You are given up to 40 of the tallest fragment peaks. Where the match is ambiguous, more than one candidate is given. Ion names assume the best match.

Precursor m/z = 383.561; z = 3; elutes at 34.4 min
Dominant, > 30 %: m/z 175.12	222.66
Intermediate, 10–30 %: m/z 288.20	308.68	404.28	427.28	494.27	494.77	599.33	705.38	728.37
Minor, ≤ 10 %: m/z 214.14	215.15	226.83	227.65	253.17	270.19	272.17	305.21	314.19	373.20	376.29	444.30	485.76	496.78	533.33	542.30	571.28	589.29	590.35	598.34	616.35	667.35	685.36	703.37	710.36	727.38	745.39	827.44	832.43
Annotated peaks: 175.12: y1; 444.30: y3; 222.66: y3(2+); 616.35: y5; 308.68: y5(2+); 745.39: y6; 373.20: y6(2+); 404.28: b1; 533.33: b2; 590.35: b3; 705.38: b4; 314.19: y2-NH3; 427.28: y3-NH3; 214.14: y3-NH3(2+); 542.30: y4-NH3; 598.34: y5-H2O; 599.33: y5-NH3; 727.38: y6-H2O; 728.37: y6-NH3; 376.29: a1; 270.19: int LR; 305.21: tag ion
Best hit: (+304.21)-VEGDLRR (0.99)
Molecular formula: C42[13C]7H86N14[15N]2O15
Precursor neutral mass: 1147.661 Da
Stretches of unproven order: L5-R6

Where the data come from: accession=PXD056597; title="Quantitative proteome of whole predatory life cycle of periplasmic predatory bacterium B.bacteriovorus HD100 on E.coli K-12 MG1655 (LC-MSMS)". In terms of species, the sample is from Bdellovibrio bacteriovorus HD100. Experimental condition: strain: HD100 and K-12 MG1655; material: cell pellet; genotype: wild type; medium: Ca/HEPES buffer. Digestion was done with trypsin. Spectra were acquired on Orbitrap Fusion Lumos.